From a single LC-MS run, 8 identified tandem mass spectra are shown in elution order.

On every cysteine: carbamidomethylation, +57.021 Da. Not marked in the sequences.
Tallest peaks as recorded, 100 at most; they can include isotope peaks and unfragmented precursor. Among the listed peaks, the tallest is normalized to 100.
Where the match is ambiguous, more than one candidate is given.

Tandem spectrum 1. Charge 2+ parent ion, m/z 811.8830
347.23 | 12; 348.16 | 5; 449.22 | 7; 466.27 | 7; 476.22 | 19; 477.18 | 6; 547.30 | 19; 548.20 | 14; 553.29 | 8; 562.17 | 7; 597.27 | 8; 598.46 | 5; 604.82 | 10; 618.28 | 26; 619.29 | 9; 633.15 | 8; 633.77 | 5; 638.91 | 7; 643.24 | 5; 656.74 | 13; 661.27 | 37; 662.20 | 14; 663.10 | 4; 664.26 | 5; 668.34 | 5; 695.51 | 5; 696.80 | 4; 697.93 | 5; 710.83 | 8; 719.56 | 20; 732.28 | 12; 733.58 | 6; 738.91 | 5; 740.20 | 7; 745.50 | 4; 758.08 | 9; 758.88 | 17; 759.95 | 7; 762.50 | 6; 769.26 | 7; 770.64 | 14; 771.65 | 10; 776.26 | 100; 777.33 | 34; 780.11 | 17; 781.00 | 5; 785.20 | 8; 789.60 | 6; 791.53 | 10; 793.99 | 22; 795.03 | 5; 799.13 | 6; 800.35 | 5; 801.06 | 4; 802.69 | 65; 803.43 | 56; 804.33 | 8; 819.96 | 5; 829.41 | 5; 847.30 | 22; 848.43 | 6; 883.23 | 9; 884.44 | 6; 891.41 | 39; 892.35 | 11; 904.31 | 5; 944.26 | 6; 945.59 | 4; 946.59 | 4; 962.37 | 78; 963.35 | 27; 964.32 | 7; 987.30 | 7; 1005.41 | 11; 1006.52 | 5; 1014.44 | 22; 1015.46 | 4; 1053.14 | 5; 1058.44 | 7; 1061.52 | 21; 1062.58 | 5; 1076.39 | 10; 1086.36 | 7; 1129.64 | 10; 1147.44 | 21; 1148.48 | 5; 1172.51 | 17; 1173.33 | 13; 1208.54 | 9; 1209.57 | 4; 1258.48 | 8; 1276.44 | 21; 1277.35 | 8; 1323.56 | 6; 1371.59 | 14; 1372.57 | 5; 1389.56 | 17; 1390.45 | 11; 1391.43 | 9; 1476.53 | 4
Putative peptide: AIDDM(ox)VADGTAAEISK
Est. probability: 99%
Runners-up: none in contention
Peaks accounted for:
  347.23 y3
  476.22 y4
  477.18 y4 iso1
  547.30 y5
  562.17 b5
  604.82 y12++
  618.28 y6
  619.29 y6 iso1
  633.15 a6
  643.24 b6-H2O
  661.27 b6
  662.20 b6 iso1
  732.28 b7
  776.26 y8 or y15++
  802.69 p-H2O++
  847.30 b8
  848.43 b8 iso1
  891.41 y9
  892.35 y9 iso1
  904.31 b9
  962.37 y10
  963.35 y10 iso1
  987.30 b10-H2O
  1005.41 b10
  1006.52 b10 iso1
  1058.44 b11-H2O
  1061.52 y11
  1062.58 y11 iso1
  1076.39 b11
  1147.44 b12
  1148.48 b12 iso1
  1208.54 y12
  1209.57 y12 iso1
  1258.48 b13-H2O
  1276.44 b13
  1277.35 b13 iso1
  1323.56 y13
  1371.59 b14-H2O
  1372.57 b14-H2O iso1
  1389.56 b14
  1390.45 b14 iso1
  1476.53 b15

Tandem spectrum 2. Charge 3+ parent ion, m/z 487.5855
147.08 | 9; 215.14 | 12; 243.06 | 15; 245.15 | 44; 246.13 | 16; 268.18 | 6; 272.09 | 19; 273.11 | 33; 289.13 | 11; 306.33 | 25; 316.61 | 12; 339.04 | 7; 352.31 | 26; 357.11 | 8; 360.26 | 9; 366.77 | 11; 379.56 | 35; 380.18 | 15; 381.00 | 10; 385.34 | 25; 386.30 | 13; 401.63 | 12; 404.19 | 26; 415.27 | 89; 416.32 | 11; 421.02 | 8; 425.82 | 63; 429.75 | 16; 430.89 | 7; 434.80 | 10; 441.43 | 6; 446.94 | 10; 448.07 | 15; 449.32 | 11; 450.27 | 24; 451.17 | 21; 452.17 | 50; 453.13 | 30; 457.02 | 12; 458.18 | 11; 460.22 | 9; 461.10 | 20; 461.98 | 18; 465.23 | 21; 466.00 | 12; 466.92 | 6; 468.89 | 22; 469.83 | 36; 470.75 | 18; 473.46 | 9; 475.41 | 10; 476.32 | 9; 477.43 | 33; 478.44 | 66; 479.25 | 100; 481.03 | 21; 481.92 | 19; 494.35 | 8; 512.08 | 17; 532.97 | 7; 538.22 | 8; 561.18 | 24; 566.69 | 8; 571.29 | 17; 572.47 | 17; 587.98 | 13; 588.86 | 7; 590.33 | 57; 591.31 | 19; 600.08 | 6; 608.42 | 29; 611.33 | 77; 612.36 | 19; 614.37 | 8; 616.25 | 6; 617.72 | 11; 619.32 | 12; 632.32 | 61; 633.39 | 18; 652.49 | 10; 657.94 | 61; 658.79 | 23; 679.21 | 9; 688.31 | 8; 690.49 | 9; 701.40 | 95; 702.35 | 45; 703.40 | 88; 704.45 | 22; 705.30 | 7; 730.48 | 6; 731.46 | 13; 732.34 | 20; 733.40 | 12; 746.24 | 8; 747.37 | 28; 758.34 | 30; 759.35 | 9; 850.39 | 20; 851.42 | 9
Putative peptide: TGAGPQVFAADEAVK
Est. probability: 99%
Runners-up: none in contention
Source protein: Microcompartment protein PduB (pduB, A0A0U3E083) | Protein positions: 78-92
Peaks accounted for:
  147.08 y1
  306.33 b7++
  352.31 y7++
  379.56 b8++
  415.27 b9++
  425.82 y8++
  475.41 y9++
  494.35 b6-H2O
  561.18 y5
  587.98 y11++
  608.42 b13++
  611.33 b7
  612.36 b7 iso1
  614.37 y6-H2O
  616.25 y12++
  632.32 y6
  633.39 y6 iso1
  657.94 b14++
  703.40 y7
  704.45 y7 iso1
  758.34 b8
  759.35 b8 iso1
  850.39 y8
  851.42 y8 iso1

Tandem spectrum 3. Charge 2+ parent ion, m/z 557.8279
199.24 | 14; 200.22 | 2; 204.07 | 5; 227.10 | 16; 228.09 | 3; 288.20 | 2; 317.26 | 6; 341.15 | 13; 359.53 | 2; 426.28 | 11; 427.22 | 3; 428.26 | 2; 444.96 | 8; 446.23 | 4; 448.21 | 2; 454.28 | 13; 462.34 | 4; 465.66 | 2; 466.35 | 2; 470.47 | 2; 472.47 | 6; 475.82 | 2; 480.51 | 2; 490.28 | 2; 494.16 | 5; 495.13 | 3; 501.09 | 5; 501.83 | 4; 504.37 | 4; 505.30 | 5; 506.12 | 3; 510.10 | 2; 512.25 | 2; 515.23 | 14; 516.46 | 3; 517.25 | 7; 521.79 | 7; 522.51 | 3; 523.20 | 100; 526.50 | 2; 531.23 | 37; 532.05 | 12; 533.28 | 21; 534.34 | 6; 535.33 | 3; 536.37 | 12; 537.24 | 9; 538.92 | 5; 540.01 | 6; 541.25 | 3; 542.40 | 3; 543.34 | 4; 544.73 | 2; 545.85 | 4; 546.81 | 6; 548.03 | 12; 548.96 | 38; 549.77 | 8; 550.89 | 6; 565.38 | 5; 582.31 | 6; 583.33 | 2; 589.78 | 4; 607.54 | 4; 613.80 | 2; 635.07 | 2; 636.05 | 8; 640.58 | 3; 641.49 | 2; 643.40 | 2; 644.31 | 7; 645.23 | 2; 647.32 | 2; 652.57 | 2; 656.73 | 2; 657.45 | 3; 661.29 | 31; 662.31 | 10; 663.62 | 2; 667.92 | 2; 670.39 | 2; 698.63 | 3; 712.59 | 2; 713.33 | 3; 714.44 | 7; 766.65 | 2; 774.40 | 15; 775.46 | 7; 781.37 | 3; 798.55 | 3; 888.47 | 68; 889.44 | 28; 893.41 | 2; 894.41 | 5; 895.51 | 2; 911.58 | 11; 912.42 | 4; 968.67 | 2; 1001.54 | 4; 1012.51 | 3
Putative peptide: LLNIQSEIGK
Est. probability: 99%
Runners-up: none in contention
Source protein: Arginine deiminase (arcA, A0AAC9W1L8) | Protein positions: 5-14
Peaks accounted for:
  199.24 a2
  204.07 y2
  227.10 b2
  317.26 y3
  341.15 b3
  426.28 a4
  444.96 y8++
  446.23 y4
  454.28 b4
  515.23 y5-H2O
  533.28 y5
  534.34 y5 iso1
  548.96 p-H2O++
  565.38 b5-NH3
  582.31 b5
  583.33 b5 iso1
  643.40 y6-H2O
  644.31 y6-NH3
  645.23 y6-NH3 iso1
  661.29 y6
  662.31 y6 iso1
  774.40 y7
  775.46 y7 iso1
  781.37 b7-NH3
  798.55 b7
  888.47 y8
  889.44 y8 iso1
  911.58 b8
  912.42 b8 iso1
  968.67 b9
  1001.54 y9

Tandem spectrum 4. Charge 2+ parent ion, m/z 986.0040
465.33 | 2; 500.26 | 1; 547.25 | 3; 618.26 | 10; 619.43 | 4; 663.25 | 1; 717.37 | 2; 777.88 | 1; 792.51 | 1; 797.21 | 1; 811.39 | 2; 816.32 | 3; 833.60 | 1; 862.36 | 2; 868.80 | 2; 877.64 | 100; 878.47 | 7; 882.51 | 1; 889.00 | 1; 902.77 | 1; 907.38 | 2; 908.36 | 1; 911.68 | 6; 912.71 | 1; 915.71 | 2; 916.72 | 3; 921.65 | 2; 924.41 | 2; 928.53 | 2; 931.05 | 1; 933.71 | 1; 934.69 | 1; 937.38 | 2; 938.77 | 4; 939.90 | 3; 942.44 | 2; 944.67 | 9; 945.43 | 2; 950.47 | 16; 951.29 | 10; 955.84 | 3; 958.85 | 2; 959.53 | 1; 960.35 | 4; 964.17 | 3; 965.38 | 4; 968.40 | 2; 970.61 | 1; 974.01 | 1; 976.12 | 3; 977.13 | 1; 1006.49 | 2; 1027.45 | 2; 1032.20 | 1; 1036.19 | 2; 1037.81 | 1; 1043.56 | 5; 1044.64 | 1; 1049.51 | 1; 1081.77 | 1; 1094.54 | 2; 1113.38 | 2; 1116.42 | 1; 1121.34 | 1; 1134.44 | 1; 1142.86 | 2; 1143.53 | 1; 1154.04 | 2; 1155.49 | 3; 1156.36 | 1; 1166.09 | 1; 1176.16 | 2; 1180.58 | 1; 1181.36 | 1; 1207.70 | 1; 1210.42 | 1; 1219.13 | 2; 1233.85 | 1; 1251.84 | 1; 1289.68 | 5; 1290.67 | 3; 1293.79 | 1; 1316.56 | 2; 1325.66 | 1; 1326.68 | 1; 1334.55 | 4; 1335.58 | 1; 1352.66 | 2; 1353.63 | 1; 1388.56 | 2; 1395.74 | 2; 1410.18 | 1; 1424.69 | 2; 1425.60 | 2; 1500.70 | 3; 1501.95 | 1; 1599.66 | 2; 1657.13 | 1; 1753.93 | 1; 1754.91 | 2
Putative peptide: GCPPGNVFVVQGIVGDEVK
Est. probability: 99%
Runners-up: none in contention
Peaks accounted for:
  547.25 y5
  816.32 y8
  877.64 y17++
  928.53 b9
  944.67 y9
  1027.45 b10
  1043.56 y10
  1044.64 y10 iso1
  1155.49 b11
  1156.36 b11 iso1
  1289.68 y12
  1290.67 y12 iso1
  1424.69 b14
  1425.60 b14 iso1

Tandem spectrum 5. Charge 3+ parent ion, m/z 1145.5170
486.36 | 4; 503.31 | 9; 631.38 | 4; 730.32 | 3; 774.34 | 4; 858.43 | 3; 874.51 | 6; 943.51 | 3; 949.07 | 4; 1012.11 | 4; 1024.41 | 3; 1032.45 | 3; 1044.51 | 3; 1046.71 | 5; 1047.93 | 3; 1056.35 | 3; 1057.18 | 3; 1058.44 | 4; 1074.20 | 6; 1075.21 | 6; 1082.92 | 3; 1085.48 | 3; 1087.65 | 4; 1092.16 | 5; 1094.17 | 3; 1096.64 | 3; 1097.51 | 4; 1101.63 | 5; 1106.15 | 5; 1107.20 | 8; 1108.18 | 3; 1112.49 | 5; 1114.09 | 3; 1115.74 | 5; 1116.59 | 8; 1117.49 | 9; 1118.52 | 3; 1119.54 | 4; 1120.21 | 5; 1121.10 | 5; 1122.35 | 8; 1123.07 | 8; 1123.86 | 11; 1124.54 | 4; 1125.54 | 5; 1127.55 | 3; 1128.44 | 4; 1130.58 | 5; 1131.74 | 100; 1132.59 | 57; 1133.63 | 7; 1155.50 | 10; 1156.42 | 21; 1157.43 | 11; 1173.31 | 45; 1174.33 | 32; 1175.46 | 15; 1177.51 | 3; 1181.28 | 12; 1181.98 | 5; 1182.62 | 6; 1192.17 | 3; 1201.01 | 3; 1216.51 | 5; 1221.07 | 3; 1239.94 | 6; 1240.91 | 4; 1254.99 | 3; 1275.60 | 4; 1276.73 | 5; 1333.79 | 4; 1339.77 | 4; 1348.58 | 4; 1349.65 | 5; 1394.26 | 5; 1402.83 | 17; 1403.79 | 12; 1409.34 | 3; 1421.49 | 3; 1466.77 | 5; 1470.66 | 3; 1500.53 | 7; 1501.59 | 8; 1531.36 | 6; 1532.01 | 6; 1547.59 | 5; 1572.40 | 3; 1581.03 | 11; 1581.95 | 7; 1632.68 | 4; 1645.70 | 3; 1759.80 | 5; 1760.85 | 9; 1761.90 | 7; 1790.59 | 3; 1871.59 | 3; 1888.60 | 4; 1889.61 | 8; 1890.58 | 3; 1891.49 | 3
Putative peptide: NSYDDSNDYVPTESTTVETTVEEQVQEVQK
Est. probability: 90%
Runners-up: none in contention
Peaks accounted for:
  503.31 y4
  631.38 y5
  730.32 y6
  858.43 y7
  1032.45 y18++
  1056.35 b9-H2O
  1116.59 y9
  1131.74 y20++
  1155.50 b10-H2O
  1156.42 b10-NH3
  1157.43 b10-NH3 iso1
  1173.31 b10
  1174.33 b10 iso1
  1181.28 y21++
  1402.83 b25++
  1500.53 b13
  1581.03 b28++
  1645.70 y14

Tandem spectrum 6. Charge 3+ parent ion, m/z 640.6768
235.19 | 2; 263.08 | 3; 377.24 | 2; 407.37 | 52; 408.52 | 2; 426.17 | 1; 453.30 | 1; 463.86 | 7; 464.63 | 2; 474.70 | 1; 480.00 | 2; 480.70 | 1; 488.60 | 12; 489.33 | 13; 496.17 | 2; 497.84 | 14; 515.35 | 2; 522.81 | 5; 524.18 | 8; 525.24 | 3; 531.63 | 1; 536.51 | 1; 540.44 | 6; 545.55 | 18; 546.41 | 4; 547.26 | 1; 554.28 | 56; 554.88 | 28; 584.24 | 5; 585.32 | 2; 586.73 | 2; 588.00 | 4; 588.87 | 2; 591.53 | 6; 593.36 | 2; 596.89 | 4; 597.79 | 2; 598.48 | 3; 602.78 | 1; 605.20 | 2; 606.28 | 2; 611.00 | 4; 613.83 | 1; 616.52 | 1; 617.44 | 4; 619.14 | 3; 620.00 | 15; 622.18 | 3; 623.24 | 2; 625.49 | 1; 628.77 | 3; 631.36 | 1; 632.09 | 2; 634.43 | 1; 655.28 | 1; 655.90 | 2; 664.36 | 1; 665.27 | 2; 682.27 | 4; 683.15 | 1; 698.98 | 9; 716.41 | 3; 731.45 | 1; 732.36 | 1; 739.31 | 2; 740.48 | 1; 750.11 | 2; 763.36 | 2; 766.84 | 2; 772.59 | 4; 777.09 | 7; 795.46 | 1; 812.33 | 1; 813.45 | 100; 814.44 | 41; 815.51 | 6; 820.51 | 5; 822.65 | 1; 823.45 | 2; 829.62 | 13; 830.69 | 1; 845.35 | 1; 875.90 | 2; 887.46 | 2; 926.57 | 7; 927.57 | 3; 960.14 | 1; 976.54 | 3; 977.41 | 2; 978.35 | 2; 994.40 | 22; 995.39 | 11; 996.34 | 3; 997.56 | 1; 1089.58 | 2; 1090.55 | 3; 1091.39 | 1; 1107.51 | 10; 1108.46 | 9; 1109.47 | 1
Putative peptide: VYNFSAGPSALPVEVLEK
Est. probability: 99%
Runners-up: none in contention
Source protein: Phosphoserine aminotransferase (serC, A0AAC9W1M2) | Protein positions: 4-21
Peaks accounted for:
  235.19 a2
  263.08 b2
  377.24 b3
  407.37 y7++
  463.86 y8++
  488.60 b10-H2O++
  497.84 b10++
  524.18 b4
  525.24 b4 iso1
  554.28 b11++
  591.53 y11++
  617.44 y5
  620.00 y12++
  665.27 b6-NH3
  682.27 b6
  683.15 b6 iso1
  698.98 y14++
  716.41 y6
  772.59 y15++
  813.45 y7
  814.44 y7 iso1
  829.62 y16++
  887.46 b17++
  926.57 y8
  927.57 y8 iso1
  994.40 b10
  995.39 b10 iso1
  1107.51 b11
  1108.46 b11 iso1

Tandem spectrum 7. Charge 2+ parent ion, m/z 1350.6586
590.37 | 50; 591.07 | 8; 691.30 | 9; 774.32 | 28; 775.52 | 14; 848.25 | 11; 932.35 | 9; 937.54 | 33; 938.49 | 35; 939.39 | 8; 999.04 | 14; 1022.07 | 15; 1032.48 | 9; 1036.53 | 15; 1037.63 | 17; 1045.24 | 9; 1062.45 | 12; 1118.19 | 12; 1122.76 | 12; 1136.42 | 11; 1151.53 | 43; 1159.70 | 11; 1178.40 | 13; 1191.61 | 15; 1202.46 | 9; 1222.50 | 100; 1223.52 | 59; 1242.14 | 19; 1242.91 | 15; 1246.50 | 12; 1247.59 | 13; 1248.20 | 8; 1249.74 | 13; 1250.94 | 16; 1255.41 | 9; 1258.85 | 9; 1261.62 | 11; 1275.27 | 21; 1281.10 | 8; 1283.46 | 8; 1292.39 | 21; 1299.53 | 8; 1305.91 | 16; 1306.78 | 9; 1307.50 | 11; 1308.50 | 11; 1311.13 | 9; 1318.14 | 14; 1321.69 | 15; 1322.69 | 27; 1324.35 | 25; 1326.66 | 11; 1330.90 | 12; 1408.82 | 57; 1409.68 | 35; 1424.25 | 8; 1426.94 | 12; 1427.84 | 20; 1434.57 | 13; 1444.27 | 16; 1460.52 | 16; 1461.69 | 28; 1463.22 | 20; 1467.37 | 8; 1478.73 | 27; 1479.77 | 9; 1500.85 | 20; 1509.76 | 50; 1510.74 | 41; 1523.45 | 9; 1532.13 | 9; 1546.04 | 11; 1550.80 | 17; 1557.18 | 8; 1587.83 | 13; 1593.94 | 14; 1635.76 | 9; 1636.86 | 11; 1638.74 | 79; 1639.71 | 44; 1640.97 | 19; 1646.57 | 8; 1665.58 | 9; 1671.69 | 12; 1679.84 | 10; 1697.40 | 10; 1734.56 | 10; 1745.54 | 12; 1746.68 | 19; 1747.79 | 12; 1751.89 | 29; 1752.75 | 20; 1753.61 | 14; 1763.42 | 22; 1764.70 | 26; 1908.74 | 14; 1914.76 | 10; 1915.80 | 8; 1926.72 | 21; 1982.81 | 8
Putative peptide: GWVDVNDYLETSVADVYAIGDVTAK
Est. probability: 99%
Runners-up: none in contention
Peaks accounted for:
  590.37 y6
  774.32 y8
  775.52 y8 iso1
  932.35 b8-NH3
  937.54 y9
  1036.53 y10
  1062.45 b9
  1151.53 y11
  1191.61 b10
  1222.50 y12
  1223.52 y12 iso1
  1292.39 b11
  1321.69 y13
  1408.82 y14
  1409.68 y14 iso1
  1460.52 b13-H2O
  1461.69 b13-NH3
  1478.73 b13
  1479.77 b13 iso1
  1509.76 y15
  1510.74 y15 iso1
  1638.74 y16
  1639.71 y16 iso1
  1646.57 b15-H2O
  1746.68 b16-NH3
  1747.79 b16-NH3 iso1
  1751.89 y17
  1752.75 y17 iso1
  1908.74 b17-H2O
  1914.76 y18
  1915.80 y18 iso1
  1926.72 b17

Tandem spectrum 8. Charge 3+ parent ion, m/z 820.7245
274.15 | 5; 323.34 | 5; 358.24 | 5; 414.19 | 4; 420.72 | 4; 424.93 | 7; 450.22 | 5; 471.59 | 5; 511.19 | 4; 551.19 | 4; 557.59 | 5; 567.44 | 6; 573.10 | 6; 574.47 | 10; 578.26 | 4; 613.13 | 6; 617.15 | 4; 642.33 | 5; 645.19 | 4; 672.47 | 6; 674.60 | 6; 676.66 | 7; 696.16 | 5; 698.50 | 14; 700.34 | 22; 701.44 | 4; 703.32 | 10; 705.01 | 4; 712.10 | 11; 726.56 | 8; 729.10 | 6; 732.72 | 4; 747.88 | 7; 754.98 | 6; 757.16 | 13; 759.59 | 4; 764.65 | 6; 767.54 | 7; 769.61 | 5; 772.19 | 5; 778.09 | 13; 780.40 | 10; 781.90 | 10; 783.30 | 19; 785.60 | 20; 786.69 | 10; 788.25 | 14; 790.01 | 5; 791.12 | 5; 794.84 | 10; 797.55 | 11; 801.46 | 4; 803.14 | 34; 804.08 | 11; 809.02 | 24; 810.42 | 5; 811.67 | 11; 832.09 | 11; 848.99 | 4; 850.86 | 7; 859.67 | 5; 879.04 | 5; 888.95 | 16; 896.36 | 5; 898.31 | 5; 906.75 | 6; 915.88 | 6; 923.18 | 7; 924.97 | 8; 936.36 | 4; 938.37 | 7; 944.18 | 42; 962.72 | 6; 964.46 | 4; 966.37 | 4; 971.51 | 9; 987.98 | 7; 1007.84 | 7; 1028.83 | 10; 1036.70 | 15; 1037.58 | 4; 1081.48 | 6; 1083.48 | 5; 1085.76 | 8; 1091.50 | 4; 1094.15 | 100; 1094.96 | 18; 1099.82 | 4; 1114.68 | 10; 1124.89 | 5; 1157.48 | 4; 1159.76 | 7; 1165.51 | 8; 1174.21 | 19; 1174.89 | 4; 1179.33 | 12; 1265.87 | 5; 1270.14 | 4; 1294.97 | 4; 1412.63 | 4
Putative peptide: ICDGQGEEGDIERLEELAEGIK
Est. probability: 99%
Runners-up: none in contention
Source protein: NADH dehydrogenase (B2M23_11930, A0AAC9QUJ7) | Protein positions: 477-498
Peaks accounted for:
  700.34 y12++
  850.86 y15++
  888.95 b8
  944.18 y17++
  1036.70 y19++
  1094.15 y20++
  1174.21 b11 or y21++

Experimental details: The sample was prepared from Eubacterium limosum. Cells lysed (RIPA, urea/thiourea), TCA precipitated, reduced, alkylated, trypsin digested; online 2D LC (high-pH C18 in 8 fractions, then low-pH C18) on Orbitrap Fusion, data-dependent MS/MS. The sample: strain: ATCC 8486; genome: CP019962.1; material: cells; treatment: gamma-butyrobetaine as growth substrate; dose: 50 mM; medium: defined anaerobic low salt medium. The proteins were cleaved with trypsin. Spectra from Orbitrap Fusion. Expect fragment mass errors of up to 0.5 m/z.